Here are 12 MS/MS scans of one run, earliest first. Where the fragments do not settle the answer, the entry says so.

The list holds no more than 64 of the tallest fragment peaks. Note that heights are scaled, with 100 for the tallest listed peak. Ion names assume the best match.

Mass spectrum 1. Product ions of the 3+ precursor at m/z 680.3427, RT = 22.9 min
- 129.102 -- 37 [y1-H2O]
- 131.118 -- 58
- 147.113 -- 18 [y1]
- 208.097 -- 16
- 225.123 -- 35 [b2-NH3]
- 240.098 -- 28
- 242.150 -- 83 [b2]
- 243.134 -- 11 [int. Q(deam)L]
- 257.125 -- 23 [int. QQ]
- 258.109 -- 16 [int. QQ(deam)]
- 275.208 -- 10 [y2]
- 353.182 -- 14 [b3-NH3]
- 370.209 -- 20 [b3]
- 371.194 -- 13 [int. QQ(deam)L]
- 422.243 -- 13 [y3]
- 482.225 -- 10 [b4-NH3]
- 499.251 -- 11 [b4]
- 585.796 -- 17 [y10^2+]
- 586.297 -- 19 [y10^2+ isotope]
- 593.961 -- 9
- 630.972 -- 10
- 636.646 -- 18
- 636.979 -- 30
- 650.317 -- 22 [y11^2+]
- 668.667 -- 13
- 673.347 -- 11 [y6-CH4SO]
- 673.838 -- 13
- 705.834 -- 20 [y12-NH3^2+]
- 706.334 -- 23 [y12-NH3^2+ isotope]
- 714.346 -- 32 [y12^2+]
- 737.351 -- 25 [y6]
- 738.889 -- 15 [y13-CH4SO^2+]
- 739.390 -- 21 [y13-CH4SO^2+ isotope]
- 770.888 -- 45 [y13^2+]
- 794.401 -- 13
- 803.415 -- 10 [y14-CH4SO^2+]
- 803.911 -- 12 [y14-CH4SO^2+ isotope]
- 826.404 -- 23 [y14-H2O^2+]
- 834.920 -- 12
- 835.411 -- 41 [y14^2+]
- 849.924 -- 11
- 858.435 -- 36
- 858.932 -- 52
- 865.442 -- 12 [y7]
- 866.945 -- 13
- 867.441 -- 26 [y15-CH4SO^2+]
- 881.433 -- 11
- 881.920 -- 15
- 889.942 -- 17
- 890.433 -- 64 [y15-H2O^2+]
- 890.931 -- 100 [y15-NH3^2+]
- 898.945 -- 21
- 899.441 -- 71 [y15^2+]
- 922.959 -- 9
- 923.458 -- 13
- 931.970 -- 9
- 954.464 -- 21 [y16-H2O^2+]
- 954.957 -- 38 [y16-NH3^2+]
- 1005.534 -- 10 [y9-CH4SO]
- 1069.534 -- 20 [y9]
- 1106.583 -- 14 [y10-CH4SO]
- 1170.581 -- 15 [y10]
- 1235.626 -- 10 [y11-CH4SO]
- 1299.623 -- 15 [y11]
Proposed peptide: LQQQ(deam)LQETGFKGEEM(ox)KK
Match confidence: moderate, 70%
Lower-ranked matches: LQQ(deam)QLQETGFKGEEM(ox)KK (very low, 25%)

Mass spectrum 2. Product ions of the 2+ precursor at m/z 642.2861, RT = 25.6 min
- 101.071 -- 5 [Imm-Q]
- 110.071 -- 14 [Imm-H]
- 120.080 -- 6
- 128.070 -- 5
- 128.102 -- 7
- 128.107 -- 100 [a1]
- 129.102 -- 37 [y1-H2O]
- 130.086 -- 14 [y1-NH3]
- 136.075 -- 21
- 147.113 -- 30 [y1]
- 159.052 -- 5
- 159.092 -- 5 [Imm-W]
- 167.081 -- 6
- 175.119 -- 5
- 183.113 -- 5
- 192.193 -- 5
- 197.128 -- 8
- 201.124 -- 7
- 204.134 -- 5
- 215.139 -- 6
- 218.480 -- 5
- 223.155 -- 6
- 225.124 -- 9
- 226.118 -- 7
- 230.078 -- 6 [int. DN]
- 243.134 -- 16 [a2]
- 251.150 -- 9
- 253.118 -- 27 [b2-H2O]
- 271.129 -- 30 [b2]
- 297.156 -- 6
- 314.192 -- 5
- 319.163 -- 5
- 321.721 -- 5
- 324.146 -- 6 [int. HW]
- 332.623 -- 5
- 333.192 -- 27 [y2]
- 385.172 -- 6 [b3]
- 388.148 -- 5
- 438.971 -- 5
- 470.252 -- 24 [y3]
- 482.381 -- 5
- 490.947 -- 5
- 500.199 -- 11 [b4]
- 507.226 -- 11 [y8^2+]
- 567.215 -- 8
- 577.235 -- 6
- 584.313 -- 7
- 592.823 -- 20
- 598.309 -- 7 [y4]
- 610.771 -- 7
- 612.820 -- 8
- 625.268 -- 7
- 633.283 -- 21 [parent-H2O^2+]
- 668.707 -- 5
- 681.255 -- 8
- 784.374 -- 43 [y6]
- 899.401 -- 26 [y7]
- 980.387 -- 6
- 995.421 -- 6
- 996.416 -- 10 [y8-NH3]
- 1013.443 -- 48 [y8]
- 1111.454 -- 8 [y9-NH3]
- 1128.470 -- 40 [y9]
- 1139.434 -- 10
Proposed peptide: (ac)-IDNDGEQHWK
Match confidence: moderate, 80%

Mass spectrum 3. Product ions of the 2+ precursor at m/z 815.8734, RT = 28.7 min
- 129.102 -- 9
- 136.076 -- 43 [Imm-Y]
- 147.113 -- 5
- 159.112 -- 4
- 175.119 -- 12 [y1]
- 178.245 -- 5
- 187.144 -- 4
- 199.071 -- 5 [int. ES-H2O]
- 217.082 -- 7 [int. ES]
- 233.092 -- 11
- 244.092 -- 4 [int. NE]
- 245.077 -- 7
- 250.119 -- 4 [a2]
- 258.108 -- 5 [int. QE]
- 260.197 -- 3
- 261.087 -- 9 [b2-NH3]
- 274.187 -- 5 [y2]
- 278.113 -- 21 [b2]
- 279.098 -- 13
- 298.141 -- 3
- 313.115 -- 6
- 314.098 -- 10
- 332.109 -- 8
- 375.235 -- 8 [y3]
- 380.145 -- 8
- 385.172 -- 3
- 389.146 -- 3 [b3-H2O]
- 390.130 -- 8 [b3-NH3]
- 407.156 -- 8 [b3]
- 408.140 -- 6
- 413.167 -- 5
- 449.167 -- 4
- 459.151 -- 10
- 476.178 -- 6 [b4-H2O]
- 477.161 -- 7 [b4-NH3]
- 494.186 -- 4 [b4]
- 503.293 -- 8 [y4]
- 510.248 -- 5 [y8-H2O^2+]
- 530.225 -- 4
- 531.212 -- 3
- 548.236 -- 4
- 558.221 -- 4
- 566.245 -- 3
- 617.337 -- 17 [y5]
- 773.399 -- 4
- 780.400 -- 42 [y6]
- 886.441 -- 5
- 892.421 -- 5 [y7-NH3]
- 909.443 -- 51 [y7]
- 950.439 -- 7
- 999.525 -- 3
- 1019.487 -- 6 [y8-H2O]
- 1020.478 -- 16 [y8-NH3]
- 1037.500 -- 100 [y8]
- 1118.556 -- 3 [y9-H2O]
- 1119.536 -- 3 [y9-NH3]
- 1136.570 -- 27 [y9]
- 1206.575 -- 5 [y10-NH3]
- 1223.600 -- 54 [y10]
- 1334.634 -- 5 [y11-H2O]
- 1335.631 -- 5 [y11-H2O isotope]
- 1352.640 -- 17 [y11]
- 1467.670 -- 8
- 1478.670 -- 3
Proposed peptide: YNESVQEYNQTVR picked at isotope +1
Match confidence: high, 85%
Modifications: none
Share of listed intensity explained: 76%
Backbone bonds with an ion: 11 of 12
Residues whose order the peaks leave open: Y1-N2

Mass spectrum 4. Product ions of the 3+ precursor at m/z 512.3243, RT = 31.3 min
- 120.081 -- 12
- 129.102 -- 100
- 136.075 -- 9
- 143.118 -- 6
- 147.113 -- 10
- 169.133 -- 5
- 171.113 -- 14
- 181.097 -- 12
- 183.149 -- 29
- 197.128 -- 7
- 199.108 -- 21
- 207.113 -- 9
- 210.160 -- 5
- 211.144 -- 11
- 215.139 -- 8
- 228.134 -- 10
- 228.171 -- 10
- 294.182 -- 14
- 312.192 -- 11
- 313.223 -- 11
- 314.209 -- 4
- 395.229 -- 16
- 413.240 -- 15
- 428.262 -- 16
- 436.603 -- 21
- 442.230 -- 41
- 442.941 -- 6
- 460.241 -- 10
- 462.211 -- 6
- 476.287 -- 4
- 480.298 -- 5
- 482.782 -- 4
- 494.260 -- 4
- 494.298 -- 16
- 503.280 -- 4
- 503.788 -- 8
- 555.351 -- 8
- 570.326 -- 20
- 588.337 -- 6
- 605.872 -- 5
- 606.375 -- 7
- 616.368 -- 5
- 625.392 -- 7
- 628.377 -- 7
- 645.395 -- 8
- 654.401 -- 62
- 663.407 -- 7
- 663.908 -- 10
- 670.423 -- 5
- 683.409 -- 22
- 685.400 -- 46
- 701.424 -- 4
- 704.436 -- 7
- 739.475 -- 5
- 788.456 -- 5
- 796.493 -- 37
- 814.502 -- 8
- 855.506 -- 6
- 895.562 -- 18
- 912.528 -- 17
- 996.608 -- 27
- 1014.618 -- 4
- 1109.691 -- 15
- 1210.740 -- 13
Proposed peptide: unassigned

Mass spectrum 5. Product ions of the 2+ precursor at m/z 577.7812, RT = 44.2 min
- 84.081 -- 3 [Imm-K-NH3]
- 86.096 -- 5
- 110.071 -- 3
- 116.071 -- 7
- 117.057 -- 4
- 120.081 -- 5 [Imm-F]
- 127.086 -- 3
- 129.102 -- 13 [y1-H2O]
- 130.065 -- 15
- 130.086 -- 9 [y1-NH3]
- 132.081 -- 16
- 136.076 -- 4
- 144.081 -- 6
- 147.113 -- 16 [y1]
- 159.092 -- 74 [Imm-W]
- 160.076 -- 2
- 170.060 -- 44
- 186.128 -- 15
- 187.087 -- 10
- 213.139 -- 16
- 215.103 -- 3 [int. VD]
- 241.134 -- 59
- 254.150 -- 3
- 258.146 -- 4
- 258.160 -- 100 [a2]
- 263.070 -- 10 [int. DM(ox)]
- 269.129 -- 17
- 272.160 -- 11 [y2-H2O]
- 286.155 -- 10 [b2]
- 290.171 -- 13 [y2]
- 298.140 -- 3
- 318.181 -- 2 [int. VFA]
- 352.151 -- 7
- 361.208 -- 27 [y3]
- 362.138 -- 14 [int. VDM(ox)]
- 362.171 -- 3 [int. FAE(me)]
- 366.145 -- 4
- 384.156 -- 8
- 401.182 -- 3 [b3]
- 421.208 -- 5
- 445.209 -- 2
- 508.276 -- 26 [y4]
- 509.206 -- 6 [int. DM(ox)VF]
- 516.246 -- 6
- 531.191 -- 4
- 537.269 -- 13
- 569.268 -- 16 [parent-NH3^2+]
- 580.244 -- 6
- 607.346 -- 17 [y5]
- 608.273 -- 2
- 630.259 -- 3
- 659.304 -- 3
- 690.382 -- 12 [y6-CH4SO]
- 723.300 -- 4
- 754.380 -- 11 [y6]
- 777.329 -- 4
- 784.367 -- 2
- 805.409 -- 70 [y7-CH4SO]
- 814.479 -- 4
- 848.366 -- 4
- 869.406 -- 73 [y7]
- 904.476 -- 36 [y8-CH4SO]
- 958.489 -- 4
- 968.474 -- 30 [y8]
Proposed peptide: WVDM(ox)VFAE(me)K
Match confidence: high, 90%
Modifications: oxidation on M4 and methylation on E8
Share of listed intensity explained: 65%
Backbone bonds with an ion: 8 of 8
Residues whose order the peaks leave open: none

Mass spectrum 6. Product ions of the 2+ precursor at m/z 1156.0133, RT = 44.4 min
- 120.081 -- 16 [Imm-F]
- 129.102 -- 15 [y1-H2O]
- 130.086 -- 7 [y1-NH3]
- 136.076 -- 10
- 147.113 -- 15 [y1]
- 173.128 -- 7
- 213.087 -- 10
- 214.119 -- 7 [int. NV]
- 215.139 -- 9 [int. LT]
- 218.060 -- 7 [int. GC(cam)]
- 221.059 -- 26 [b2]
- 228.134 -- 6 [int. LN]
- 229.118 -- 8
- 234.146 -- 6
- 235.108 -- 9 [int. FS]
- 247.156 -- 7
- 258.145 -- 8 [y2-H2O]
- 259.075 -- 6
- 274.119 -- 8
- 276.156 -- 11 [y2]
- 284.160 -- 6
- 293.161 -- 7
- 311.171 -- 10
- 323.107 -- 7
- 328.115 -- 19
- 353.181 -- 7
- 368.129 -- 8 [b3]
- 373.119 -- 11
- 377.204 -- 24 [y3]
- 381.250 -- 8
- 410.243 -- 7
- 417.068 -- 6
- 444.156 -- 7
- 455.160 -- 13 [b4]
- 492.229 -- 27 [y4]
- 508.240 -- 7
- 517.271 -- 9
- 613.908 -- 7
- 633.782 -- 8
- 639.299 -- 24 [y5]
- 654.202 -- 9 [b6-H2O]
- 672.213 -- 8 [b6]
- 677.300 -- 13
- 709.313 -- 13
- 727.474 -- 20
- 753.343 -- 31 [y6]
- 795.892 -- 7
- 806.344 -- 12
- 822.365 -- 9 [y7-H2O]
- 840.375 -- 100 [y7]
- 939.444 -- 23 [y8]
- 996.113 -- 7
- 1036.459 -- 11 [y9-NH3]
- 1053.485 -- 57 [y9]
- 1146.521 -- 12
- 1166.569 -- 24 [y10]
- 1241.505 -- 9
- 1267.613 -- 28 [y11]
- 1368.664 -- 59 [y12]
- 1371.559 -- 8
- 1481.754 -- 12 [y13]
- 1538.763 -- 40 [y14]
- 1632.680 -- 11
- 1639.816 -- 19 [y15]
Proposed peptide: GM(diox)FSGC(cam)TGLTTLNVSNFDTEK
Match confidence: high, 90%
Modifications: dioxidation on M2 and carbamidomethylation on C6
Share of listed intensity explained: 69%
Backbone bonds with an ion: 18 of 20
Residues whose order the peaks leave open: G1-M2, G5-C6

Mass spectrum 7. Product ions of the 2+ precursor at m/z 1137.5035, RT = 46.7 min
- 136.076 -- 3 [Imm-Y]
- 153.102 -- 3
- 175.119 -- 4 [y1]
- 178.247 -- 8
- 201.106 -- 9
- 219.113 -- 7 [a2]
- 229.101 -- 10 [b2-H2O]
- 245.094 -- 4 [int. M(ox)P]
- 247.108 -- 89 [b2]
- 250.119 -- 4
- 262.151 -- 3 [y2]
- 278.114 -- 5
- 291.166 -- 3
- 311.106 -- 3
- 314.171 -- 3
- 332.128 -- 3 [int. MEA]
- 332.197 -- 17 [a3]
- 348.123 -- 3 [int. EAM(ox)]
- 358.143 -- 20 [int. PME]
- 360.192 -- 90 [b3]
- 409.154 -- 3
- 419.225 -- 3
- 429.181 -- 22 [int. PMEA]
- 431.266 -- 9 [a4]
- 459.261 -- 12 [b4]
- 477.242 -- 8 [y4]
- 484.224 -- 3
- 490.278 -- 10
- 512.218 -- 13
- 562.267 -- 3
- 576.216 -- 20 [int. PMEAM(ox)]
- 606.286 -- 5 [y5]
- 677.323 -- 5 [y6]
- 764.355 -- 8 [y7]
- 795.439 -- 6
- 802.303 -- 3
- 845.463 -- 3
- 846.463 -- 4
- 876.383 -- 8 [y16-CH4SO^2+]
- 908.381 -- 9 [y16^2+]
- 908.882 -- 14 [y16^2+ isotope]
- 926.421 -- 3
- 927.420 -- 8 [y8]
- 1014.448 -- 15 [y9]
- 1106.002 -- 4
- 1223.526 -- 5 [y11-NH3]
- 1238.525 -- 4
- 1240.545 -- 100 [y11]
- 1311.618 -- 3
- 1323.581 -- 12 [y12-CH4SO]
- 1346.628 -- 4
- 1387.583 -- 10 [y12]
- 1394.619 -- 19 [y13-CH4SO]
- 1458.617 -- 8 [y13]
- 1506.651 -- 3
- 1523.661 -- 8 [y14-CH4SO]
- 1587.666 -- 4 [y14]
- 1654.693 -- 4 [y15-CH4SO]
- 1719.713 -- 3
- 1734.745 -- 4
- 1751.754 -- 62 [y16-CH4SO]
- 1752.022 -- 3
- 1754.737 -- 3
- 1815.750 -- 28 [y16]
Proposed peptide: (+26)-YGLVPMEAM(ox)PESYSAENTSR
Match confidence: high, 90%
Modifications: an acetaldehyde adduct on the N-terminus and oxidation on M9
Share of listed intensity explained: 84%
Backbone bonds with an ion: 15 of 19
Residues whose order the peaks leave open: Y1-G2, P5-M6, P10-E11, N17-T18

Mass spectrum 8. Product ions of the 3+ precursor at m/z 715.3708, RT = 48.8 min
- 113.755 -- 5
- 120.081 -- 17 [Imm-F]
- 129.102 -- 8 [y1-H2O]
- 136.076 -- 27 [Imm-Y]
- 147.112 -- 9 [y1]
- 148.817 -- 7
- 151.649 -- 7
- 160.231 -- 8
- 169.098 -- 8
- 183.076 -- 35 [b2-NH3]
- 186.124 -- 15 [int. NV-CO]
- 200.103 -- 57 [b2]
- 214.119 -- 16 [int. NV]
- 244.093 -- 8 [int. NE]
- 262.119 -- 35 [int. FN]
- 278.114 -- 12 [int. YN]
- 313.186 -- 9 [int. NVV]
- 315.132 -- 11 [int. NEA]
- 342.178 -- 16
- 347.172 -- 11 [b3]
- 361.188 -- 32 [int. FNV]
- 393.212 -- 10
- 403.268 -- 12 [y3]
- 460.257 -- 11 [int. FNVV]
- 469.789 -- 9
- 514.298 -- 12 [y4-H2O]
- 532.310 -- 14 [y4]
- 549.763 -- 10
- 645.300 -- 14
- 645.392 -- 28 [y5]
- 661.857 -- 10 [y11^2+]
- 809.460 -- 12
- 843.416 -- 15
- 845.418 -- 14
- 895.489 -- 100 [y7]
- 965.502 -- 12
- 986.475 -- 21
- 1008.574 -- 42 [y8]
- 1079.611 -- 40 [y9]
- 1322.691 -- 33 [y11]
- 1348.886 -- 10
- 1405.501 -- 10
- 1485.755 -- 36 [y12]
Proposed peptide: AQFNVVYNEAISYLEK(cam)AK
Match confidence: moderate, 70%

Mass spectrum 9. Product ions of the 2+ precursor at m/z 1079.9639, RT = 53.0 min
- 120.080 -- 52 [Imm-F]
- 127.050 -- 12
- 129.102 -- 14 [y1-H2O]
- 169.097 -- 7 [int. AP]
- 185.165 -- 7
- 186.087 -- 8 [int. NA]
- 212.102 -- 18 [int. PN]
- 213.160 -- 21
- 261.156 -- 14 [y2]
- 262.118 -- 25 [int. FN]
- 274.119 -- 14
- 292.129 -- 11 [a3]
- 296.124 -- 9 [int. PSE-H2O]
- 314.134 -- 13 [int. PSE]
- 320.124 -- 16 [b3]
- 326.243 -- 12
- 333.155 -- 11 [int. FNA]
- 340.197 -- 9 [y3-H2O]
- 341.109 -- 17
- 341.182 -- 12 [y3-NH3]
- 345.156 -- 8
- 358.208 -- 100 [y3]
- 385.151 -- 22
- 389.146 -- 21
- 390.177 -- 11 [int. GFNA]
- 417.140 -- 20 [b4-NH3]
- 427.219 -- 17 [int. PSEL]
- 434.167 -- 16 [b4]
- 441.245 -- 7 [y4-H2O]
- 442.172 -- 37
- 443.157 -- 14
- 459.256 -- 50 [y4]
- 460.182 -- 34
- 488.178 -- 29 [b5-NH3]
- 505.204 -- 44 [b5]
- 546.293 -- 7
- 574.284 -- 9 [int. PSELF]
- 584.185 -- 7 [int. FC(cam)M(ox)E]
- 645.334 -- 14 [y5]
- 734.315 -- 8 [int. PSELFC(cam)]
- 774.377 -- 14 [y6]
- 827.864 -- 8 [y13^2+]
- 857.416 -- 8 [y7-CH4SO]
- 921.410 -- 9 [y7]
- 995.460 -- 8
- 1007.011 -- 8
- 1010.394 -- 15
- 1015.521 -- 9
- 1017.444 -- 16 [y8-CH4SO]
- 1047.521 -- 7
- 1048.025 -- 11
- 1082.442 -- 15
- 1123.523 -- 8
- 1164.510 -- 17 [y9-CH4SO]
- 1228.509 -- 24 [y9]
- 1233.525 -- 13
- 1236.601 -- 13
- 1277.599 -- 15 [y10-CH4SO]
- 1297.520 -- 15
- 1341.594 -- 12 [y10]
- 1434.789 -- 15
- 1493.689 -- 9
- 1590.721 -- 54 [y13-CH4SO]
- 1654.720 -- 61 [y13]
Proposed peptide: N(deam)GFNAPSELFC(cam)M(ox)EWTPNK
Match confidence: high, 90%
Modifications: deamidation on N1, carbamidomethylation on C11 and oxidation on M12
Share of listed intensity explained: 68%
Backbone bonds with an ion: 11 of 17
Residues whose order the peaks leave open: N1-F3, P6-E8, F10-C11, N17-K18

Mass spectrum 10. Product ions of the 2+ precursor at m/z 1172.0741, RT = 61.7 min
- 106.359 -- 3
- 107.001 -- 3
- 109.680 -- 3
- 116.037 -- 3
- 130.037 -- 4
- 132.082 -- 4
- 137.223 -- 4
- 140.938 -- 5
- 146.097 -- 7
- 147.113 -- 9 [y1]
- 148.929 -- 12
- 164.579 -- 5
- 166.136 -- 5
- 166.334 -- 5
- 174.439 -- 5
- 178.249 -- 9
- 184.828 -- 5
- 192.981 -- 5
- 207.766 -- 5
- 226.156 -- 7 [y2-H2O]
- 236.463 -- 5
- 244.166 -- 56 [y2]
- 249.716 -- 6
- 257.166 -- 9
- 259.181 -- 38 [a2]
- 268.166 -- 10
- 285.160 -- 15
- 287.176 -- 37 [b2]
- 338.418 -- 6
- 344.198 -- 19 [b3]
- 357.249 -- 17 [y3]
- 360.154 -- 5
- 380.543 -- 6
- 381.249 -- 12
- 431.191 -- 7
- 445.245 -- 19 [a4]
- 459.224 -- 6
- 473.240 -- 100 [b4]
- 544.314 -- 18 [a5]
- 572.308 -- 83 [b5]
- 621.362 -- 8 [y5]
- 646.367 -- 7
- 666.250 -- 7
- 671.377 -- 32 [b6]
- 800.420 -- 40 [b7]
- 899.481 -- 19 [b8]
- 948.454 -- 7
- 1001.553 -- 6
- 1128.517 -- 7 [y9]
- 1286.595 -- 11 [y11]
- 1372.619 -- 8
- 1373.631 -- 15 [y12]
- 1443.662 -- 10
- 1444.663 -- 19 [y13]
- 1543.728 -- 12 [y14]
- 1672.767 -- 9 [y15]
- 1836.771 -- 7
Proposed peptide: (+26)-LFGEVVEVASSADDNYTYLPK
Match confidence: high, 90%
Modifications: an acetaldehyde adduct on the N-terminus
Share of listed intensity explained: 71%
Backbone bonds with an ion: 14 of 20
Residues whose order the peaks leave open: L1-F2, S11-A12, D13-Y16, T17-Y18

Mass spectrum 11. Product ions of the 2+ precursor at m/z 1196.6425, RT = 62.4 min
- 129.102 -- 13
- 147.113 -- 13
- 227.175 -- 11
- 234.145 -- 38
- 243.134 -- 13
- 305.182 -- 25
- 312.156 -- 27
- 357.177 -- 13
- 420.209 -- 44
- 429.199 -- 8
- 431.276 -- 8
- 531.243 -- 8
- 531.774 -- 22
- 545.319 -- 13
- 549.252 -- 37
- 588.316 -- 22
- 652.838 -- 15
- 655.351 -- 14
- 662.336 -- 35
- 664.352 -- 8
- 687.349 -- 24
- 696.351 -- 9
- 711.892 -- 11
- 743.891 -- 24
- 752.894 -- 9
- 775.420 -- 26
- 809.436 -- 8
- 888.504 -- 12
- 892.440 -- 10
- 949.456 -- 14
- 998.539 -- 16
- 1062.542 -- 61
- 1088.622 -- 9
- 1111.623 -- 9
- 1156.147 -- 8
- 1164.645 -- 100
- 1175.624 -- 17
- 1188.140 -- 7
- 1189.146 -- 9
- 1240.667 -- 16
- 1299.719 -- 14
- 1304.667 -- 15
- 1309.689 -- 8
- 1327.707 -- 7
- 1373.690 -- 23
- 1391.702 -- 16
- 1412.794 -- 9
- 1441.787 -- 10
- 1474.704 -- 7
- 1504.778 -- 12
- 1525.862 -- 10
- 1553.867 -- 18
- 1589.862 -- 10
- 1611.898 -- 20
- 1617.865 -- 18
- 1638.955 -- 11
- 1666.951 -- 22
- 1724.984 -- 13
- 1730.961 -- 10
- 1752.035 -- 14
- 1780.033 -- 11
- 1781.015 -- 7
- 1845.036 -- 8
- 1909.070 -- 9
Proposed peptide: unknown

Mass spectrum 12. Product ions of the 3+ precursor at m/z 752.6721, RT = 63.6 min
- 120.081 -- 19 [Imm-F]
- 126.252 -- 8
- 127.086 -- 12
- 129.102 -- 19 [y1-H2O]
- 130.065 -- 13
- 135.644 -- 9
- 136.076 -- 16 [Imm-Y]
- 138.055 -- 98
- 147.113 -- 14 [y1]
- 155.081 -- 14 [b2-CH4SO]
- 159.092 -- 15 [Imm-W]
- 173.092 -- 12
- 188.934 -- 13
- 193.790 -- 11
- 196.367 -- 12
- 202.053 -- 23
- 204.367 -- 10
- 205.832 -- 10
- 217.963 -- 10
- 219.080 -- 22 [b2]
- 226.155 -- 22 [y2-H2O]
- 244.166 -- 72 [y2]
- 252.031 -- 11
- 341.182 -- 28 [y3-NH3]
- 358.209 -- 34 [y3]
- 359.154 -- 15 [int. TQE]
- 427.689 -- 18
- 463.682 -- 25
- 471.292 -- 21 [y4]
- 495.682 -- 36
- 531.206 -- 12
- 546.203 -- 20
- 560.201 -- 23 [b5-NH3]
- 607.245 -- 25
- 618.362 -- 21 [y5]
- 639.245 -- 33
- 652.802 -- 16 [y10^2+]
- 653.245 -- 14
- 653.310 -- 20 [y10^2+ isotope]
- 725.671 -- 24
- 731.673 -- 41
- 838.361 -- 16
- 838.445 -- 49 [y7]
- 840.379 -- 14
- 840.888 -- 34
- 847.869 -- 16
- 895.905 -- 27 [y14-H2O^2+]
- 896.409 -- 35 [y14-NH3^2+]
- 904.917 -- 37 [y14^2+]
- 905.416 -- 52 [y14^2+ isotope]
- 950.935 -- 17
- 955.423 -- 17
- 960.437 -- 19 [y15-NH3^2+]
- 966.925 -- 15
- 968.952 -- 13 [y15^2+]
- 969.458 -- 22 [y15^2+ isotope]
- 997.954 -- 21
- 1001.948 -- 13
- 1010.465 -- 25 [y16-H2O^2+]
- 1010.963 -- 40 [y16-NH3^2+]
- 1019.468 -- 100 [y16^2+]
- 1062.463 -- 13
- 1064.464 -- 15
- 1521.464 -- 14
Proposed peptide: AM(ox)TQEFIDEWLGYFINPK + a calcium ion in place of two protons (+37.947 Da) (site open)
Match confidence: high, 90%

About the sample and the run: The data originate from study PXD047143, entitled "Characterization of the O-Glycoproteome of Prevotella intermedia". The sample derives from Prevotella intermedia ATCC 25611 = DSM 20706. Experimental condition: strain: ATCC 25611. Enzyme used for proteolysis: trypsin. Instrument of acquisition: Orbitrap Fusion Lumos.